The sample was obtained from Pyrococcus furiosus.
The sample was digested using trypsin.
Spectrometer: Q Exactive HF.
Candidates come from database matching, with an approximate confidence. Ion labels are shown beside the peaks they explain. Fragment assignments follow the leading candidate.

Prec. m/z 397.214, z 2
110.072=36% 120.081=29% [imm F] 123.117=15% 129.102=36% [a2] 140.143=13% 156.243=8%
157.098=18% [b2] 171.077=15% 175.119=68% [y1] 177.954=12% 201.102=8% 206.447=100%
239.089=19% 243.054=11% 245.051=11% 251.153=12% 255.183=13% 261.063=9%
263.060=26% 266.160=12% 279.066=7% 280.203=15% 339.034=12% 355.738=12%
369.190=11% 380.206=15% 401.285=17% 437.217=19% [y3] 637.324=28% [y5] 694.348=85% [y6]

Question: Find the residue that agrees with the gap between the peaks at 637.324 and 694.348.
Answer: With a residue mass of 57.021, glycine (G) matches the gap of 57.024.

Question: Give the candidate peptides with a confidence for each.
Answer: VGSLFDR (prob. 90%)

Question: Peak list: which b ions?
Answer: b2.

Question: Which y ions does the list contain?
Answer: y1, y3, y5 and y6.

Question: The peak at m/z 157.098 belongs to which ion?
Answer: m/z 157.098: b2, the first 2 residues (VG), charge 1+.